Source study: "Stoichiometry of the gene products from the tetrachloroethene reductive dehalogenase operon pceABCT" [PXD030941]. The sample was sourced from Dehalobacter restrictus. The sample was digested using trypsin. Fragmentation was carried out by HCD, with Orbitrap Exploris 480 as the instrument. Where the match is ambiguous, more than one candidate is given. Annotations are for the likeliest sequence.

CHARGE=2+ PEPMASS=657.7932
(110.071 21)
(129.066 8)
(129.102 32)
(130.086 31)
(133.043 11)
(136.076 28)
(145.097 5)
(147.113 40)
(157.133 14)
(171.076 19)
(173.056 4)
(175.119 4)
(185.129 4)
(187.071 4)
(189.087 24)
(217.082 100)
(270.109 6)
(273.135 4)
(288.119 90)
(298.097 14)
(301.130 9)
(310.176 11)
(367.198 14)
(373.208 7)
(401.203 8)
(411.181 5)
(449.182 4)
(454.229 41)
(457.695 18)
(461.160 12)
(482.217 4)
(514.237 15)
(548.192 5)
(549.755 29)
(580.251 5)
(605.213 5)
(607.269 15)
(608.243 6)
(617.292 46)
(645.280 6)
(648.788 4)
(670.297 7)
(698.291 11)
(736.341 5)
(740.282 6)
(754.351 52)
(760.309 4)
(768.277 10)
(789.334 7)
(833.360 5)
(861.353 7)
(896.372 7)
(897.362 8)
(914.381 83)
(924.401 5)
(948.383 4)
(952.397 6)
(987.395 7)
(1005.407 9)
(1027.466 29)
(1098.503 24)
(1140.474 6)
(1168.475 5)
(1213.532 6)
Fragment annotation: 217.082 (b2); 288.119 (b3); 914.381 (y7); 754.351 (y6); 617.292 (y5); 454.229 (y4); 147.113 (y1); 129.102 (y1-H2O); 130.086 (y1-NH3); 549.755 (y9(2+)); 1027.466 (y8); 136.076 (imm(Y)); 189.087 (a2); 1098.503 (y9); 110.071 (imm(H)); 457.695 (y7(2+)); 514.237 (y8(2+)); 607.269 (y10(2+)); 367.198 (y3); 157.133 (internal AL-CO); 298.097 (internal C[+57.0215]H); 461.160 (internal C[+57.0215]HY); 133.043 (imm(C(cam))); 698.291 (b6); 310.176 (y2); 301.130 (internal HY); 1005.407 (b9); 401.203 (b4); 897.362 (y7-NH3); 670.297 (a6); 896.372 (y7-H2O); 373.208 (a4); 861.353 (b7); 987.395 (b9-H2O); 1213.532 (y10); 270.109 (b3-H2O); 1140.474 (a10); 736.341 (y6-H2O); 548.192 (internal C[+57.0215]HYS); 1168.475 (b10); 833.360 (a7); 411.181 (internal LC[+57.0215]H); 648.788 (parent-H2O(2+)); 482.217 (internal ALC[+57.0215]H); 187.071 (internal DA); 948.383 (b8); 273.135 (internal HY-CO); 185.129 (internal AL); 449.182 (y7-NH3(2+))
Peptide: TDALC[+57.0215]HYSGYK, 0.99
Elemental formula: C57H83N15O19S
Precursor mass error: +0.6 ppm
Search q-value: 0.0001
Protein's organism: Dehalobacter restrictus
Order taken from the database: none